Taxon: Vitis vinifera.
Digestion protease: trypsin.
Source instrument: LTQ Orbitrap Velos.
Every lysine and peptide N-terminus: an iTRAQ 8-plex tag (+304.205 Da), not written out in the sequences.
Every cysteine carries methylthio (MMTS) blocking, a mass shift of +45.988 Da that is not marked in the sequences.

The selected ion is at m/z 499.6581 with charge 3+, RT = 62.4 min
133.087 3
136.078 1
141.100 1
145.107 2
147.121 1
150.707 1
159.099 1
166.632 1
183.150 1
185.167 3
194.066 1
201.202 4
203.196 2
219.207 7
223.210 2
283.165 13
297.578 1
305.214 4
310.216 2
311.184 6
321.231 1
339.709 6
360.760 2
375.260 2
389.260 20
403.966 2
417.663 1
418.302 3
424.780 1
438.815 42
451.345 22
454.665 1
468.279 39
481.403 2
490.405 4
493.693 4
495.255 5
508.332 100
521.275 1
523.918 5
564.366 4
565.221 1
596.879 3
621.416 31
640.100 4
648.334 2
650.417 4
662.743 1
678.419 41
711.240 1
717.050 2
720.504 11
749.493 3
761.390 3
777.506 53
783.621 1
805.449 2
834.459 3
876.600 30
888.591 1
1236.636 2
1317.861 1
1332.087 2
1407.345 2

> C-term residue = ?
Lysine (K).

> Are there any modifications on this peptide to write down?
None.

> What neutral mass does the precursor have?
By the relation M = (m/z − 1.00728) × 3, M is 1495.952 Da.

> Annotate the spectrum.
ion	m/z
immonium Y	136.078
intact tag	305.214
internal PLV	310.216
y(4)^2	360.760
b(1)	468.279
y(2)	508.332
y(3)	621.416
a(3)	650.417
b(3)	678.419
y(4)	720.504
a(4)	749.493
b(4)	777.506

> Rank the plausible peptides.
YPLVVLGK (confidence 99%)

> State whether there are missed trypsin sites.
There are none.

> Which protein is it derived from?
Non-classical arabinogalactan protein 31 (VitviT2T_015091, A0ABY9CPI3), residues 193 to 200; the same sequence is also encoded elsewhere (other genes: 1).

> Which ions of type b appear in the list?
b1, b3 and b4.

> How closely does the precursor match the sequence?
Taking 499.6602 as the calculated m/z, the error equals -4.2 ppm.